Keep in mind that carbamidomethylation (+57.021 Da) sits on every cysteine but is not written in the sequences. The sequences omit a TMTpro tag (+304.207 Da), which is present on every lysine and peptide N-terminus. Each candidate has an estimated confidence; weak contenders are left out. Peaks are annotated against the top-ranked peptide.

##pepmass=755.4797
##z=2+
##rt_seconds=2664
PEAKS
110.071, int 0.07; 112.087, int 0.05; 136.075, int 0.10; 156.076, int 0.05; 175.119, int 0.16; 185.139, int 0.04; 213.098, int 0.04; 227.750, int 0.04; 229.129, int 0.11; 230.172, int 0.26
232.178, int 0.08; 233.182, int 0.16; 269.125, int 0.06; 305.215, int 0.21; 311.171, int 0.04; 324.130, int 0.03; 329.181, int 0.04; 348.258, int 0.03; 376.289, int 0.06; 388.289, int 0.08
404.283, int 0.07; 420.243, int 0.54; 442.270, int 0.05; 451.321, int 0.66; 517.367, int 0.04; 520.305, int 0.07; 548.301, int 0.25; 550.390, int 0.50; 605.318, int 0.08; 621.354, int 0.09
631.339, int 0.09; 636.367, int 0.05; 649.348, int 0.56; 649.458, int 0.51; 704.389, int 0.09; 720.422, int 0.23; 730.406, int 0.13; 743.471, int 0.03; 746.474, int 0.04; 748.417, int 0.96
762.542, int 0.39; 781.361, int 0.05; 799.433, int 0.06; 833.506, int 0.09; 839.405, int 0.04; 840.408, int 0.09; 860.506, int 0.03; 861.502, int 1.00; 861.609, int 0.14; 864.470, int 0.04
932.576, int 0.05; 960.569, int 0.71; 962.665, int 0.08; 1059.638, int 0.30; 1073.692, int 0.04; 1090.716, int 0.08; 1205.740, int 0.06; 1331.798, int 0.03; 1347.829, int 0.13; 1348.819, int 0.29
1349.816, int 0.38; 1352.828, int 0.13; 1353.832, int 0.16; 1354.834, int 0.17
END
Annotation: 861.502 -> b5, 748.417 -> b4, 960.569 -> b6, 451.321 -> y1, 649.348 -> b3, 420.243 -> b1, 649.458 -> y3, 550.390 -> y2, 762.542 -> y4, 1059.638 -> b7, 548.301 -> b2, 720.422 -> a4, 305.215 -> cleaved tag, 861.609 -> y5, 730.406 -> b4-H2O, 621.354 -> a3, 833.506 -> a5, 631.339 -> b3-H2O, 1090.716 -> y7, 962.665 -> y6, 520.305 -> a2, 442.270 -> QTVI internal, 932.576 -> a6, 746.474 -> precursor-H2O²⁺, 1073.692 -> y7-NH3, 329.181 -> QTV internal, 311.171 -> QTV-H2O internal
Candidate: DQTVIVVK 0.99
Chemical formula: C56[13C]14H122N12[15N]4O19
Precursor error: +1.7 ppm
Intensity explained: 70%
Bonds covered: 7 of 7
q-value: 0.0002
Protein match: Transcription factor E2F3 (E2F3, O00716)
Location: 312-319
Protein's organism: Homo sapiens
Measured neutral mass: 1508.945 Da

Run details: Sampled organism(s): Homo sapiens. Sample details: material: cells. Protease: trypsin. Fragmentation technique: HCD.